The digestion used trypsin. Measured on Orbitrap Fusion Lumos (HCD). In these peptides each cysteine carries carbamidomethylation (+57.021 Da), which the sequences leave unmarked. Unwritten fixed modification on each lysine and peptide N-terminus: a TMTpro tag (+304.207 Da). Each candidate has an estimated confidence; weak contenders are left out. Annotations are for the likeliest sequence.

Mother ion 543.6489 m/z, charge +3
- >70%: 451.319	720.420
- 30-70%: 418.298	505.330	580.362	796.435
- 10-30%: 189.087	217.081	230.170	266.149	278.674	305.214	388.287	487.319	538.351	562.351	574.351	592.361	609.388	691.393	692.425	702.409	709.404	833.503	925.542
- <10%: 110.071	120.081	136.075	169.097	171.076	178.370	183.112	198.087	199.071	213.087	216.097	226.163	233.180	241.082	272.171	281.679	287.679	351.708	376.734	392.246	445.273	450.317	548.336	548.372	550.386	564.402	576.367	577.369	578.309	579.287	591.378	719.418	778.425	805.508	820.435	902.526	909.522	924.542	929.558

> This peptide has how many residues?
9 residues in total.

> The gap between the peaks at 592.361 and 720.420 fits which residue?
The difference is 128.059, which corresponds to glutamine (Q), residue mass 128.059.

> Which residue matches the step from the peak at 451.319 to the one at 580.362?
The match is glutamate (E): gap 129.043, residue mass 129.043.

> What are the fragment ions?
451.319 y(1) +K; 226.163 y(1)++; 580.362 y(2) +E; 709.404 y(3) +E; 796.435 y(4) +S; 909.522 y(5) +L; 418.298 b(1) +L; 505.330 b(2) +S; 592.361 b(3) +S; 720.420 b(4) +Q; 833.503 b(5) +L; 562.351 y(2)-H2O; 281.679 y(2)-H2O++; 691.393 y(3)-H2O; 778.425 y(4)-H2O; 487.319 b(2)-H2O; 574.351 b(3)-H2O; 702.409 b(4)-H2O; 902.526 b(6)-H2O; 692.425 a(4); 805.508 a(5); 189.087 int SE-CO; 198.087 int SQ-H2O; 199.071 int SE-H2O; 216.097 int SQ; 217.081 int SE; 305.214 intact tag

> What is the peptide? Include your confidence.
LSSQLSEEK - 99%

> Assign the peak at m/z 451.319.
Peak at m/z 451.319, assigned y(1): the last residue (K), charge 1+.

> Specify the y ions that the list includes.
y1, y2, y3, y4 and y5.